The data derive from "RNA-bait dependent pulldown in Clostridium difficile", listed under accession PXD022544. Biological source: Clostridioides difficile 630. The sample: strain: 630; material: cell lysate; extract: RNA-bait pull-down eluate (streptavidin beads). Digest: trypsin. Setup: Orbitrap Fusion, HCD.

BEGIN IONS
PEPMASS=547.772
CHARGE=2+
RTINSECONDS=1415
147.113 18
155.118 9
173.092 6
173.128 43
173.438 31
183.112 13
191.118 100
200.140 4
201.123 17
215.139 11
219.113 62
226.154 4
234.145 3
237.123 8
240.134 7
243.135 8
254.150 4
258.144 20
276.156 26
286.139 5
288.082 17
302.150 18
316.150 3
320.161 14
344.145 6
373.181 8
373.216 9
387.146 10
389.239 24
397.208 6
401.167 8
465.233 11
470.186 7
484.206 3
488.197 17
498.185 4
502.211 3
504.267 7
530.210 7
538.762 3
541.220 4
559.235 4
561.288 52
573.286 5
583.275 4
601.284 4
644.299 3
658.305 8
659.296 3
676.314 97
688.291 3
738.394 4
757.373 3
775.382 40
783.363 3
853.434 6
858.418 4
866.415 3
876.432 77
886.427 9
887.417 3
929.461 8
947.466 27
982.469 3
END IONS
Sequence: FATVDGDIEK (firm)
Elemental formula: C48H75N11O18; Matched intensity: 78%; Bond coverage: 9 of 9; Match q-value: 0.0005; From protein: Probable nitronate monooxygenase (fabK, Q18B39); Residues: 262-271; Organism: Clostridioides difficile; Precursor neutral mass: 1093.529 Da; Order not fixed by the main ion series: none
Fragment matches: y1 (147.113), y2 (276.156), y3 (389.239), y4 (504.267), y5 (561.288), y6 (676.314), y7 (775.382), y8 (876.432), y9 (947.466), b2 (219.113), b3 (320.161), y2-H2O (258.144), y6-H2O (658.305), y7-H2O (757.373), y8-H2O (858.418), y9-H2O (929.461), y9-H2O²⁺ (465.233), b3-H2O (302.150), b7-H2O (688.291), a2 (191.118), precursor-H2O²⁺ (538.762), int AT (173.092), int TV-CO (173.128), int TV-H2O (183.112), int TV (201.123), int IE-CO (215.139), int IE (243.135), int GDI (286.139), int DGD (288.082), int TVD (316.150), int DGDI (401.167)